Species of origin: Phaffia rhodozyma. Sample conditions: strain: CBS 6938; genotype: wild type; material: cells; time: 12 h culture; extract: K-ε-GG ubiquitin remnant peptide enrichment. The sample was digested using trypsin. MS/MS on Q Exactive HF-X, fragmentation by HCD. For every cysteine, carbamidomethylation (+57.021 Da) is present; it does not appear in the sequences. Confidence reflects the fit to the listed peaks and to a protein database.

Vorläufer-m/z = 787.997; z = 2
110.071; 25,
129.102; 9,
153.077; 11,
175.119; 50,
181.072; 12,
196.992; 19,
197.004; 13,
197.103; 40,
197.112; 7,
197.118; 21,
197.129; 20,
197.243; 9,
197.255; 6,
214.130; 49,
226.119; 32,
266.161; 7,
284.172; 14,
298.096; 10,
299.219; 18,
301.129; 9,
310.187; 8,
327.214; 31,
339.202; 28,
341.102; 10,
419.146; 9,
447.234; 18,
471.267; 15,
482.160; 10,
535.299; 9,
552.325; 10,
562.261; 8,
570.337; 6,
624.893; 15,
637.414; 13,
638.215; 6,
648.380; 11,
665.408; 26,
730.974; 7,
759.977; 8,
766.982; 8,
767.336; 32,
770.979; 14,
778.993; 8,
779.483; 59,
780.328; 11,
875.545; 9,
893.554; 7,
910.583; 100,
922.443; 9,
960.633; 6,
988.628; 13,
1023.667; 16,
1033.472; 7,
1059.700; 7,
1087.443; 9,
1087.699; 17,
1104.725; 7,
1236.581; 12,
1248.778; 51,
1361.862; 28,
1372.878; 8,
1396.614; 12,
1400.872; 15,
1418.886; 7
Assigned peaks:
ion	m/z
y_1 +R	175.119
y_7	910.583
y_8 +I	1023.667
y_10 +PQ	1248.778
y_10^2	624.893
y_11 +L	1361.862
b_2 +GR	214.130
b_3 +L	327.214
b_5 +PQ	552.325
b_6 +I	665.408
b_8 +PL	875.545
b_9 +I	988.628
b_10 +V	1087.699
b_12 +K[GG]A	1400.872
y_3-NH3	471.267
y_4-NH3	570.337
y_7-NH3	893.554
b_2-NH3	197.103
b_3-NH3	310.187
b_5-NH3	535.299
b_6-NH3	648.380
a_3	299.219
a_6	637.414
a_9	960.633
a_10	1059.700
a_12	1372.878
precursor-H2O^2	778.993
precursor-NH3^2	779.483
int(PQ)	226.119
int(LPQ)	339.202
Putative peptide: GRLPQIPLIVK[GG]AR
Assignment confidence: 99%
Elemental formula: C71H127N23O17; Organism: Phaffia rhodozyma; Measured neutral mass: 1573.979 Da